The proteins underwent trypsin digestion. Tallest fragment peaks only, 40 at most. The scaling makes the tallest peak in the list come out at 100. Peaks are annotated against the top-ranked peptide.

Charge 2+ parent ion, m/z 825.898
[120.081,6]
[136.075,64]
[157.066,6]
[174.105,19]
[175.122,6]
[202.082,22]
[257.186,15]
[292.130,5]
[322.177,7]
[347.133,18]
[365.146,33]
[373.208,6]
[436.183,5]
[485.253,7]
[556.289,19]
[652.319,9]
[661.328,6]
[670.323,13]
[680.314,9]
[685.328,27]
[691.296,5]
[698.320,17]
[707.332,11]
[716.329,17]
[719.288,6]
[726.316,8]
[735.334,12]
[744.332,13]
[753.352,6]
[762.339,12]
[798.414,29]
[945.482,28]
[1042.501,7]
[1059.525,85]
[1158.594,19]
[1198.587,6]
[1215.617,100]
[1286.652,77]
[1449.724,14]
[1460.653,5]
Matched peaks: 485.253 y3, 556.289 y4, 685.328 y5, 798.414 y6, 945.482 y7, 1059.525 y8, 1158.594 y9, 1215.617 y10, 1286.652 y11, 1449.724 y12, 202.082 b2, 365.146 b3, 436.183 b4, 1042.501 y8-17, 1198.587 y10-17, 347.133 b3-18, 292.130 internal-YAG, 120.081 immonium F, 136.075 immonium Y
Candidate sequences:
  NSYAGVNFIEAYFR | 99%
Calculated monoisotopic mass: 1649.7838 Da
Explained intensity: 73%
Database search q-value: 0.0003
Order not shown by the fragments: N1-S2, Y12-R14